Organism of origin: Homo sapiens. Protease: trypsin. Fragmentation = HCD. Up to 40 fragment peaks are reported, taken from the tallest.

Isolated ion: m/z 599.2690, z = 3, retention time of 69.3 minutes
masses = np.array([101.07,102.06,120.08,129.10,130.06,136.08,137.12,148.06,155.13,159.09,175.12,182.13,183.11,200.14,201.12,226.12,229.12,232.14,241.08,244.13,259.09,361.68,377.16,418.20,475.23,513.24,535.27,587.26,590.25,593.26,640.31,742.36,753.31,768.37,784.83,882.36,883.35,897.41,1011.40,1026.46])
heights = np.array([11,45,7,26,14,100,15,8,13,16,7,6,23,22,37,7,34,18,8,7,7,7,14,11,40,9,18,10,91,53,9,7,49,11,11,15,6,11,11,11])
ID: QVDKWQEEYN(deam)GGEGR (near certain)
Mods: deamidation on N10 | Share of listed intensity explained: 71% | Backbone bonds with an ion: 9 of 14 | Neutral mass: 1794.785 Da | Order taken from the database: Q1-V2, D3-Q6, G12-E13
Fragment ions: 136.08: imm. Y, 590.25: y6, 593.26: precursor-H2O(3+), 753.31: y7, 102.06: imm. E, 475.23: y5, 200.14: a2, 232.14: y2, 159.09: imm. W, 882.36: y8, 377.16: y7(2+), 1011.40: y9, 1026.46: b8-NH3, 101.07: a1, 768.37: b6-NH3, 897.41: b7-NH3, 784.83: y13(2+), 418.20: y4, 640.31: b5-NH3, 513.24: b8-H2O(2+), 241.08: int(EE-H2O), 244.13: int(DK), 175.12: y1, 259.09: int(EE)